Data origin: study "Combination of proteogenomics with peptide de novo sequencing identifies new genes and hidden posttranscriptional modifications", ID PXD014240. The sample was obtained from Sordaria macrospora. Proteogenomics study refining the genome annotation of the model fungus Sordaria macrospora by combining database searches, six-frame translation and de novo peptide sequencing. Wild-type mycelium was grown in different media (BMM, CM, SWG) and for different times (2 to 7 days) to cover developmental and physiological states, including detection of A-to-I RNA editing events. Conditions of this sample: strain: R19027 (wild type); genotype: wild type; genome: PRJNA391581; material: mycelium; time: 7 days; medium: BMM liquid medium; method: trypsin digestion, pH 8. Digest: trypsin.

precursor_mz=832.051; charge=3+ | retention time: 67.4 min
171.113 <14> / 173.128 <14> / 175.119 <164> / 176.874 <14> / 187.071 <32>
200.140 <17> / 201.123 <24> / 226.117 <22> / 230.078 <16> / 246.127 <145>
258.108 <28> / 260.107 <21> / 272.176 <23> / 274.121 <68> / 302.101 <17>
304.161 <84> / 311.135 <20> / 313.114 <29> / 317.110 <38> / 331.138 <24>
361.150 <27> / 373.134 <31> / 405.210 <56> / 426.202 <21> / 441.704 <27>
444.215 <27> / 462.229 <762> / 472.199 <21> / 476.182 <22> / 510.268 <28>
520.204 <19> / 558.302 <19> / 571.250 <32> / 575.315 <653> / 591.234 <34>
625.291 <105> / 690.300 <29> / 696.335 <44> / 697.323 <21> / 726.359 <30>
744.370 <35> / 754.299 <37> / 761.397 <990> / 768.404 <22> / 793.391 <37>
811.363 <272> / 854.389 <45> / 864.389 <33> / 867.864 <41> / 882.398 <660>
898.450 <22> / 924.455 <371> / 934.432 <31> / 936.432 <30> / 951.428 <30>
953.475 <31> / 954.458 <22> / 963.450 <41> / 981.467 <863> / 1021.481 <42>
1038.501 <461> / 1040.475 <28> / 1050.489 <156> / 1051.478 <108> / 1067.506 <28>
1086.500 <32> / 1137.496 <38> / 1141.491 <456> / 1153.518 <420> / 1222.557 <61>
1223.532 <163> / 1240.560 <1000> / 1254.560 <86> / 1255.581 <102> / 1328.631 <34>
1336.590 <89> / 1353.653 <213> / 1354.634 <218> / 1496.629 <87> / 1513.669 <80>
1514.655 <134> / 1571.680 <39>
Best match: KYFADADAVC[+57.0215]ISDNYWLGTER
Confidence in the match: 99%
PTMs: carbamidomethylation on C10; Calculated monoisotopic mass: 2493.1271 Da; Matched intensity: 83%; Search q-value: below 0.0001; Species: Sordaria macrospora; Measured neutral mass: 2493.131 Da; Residues the ladder does not order: K1-A4
Peaks accounted for: [(175.119, "y1"), (304.161, "y2"), (405.210, "y3"), (462.229, "y4"), (575.315, "y5"), (761.397, "y6"), (924.455, "y7"), (1038.501, "y8"), (1153.518, "y9"), (1240.560, "y10"), (1353.653, "y11"), (1513.669, "y12"), (510.268, "b4"), (625.291, "b5"), (696.335, "b6"), (811.363, "b7"), (882.398, "b8"), (441.704, "b8^2"), (981.467, "b9"), (1141.491, "b10"), (571.250, "b10^2"), (444.215, "y4-H2O"), (744.370, "y6-NH3"), (1021.481, "y8-NH3"), (1222.557, "y10-H2O"), (1223.532, "y10-NH3"), (1496.629, "y12-NH3"), (864.389, "b8-H2O"), (963.450, "b9-H2O"), (953.475, "a9"), (171.113, "internal AV"), (173.128, "internal IS-CO"), (187.071, "internal AD"), (201.123, "internal IS"), (230.078, "internal DN"), (246.127, "internal C[+57.0215]I-CO"), (258.108, "internal ADA"), (260.107, "internal VC[+57.0215]"), (274.121, "internal C[+57.0215]I"), (317.110, "internal SDN"), (373.134, "internal ADAD"), (476.182, "internal C[+57.0215]ISD")]